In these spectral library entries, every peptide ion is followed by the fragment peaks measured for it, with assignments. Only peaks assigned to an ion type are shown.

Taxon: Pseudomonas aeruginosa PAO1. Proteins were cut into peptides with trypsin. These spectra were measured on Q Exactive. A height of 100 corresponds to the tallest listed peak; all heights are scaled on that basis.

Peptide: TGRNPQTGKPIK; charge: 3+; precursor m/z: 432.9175
[429.2203,100] "b4",[357.2490,82] "y3",[129.1022,81] "y1-H2O",[643.4135,81] "y6",[130.0864,44] "y1-NH3",[147.1128,39] "y1",[598.3472,33] "y11^2",[427.2456,30] "prec-NH3^3"
[542.3647,25] "y5",[327.6716,24] "b6^2",[654.3287,21] "b6",[255.1269,18] "b5-NH3^2",[589.8394,17] "y11-NH3^2",[315.1766,15] "b3",[434.7664,14] "y8^2",[426.9143,14] "prec-H2O^3"
[263.6397,13] "b5^2",[575.8216,7] "b11^2",[131.0818,7] "a2",[519.2732,7] "b10^2",[159.0765,7] "b2",[411.2125,7] "b4-H2O",[754.4459,7] "y7-NH3",[318.6644,7] "b6-H2O^2"
[561.8210,6] "y10-NH3^2 iso1",[412.1948,6] "b4-NH3",[561.3196,6] "y10-NH3^2",[401.2266,6] "a4",[254.6347,6] "b5-H2O^2",[339.2396,6] "y3-H2O",[369.6802,6] "b7-NH3^2",[940.4902,5] "b9"
Probability: 99%

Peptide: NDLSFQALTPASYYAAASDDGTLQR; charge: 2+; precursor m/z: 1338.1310
[1685.7754,100] "y16",[1786.8170,33] "y17",[574.3306,24] "y5",[1899.9296,17] "y18",[962.4550,13] "y9",[689.3524,12] "y6",[1267.5936,11] "y12",[1970.9629,11] "y19"
[1033.4911,11] "y10",[891.4068,9] "y8",[1517.6692,9] "y14",[1104.5142,9] "y11",[776.3548,9] "b7",[343.1595,8] "b3",[759.3329,7] "y14^2",[412.1815,6] "b4-H2O"
[230.0758,6] "b2",[1430.6517,6] "y13",[430.1920,5] "b4",[889.4408,5] "b8",[559.2523,5] "b5-H2O",[991.4837,5] "b9 iso1",[990.4875,5] "b9",[758.3516,5] "b7-H2O"
[2098.9897,3] "y20",[1667.7626,3] "y16-H2O",[972.4664,3] "b9-H2O",[2081.9783,3] "y20-NH3",[705.3208,2] "b6",[347.1700,2] "FQA internal",[872.4196,2] "b8-NH3",[804.3839,2] "y7"
[688.2849,2] "b6-NH3",[276.1335,2] "FQ internal",[577.2556,2] "b5"
Probability: 99%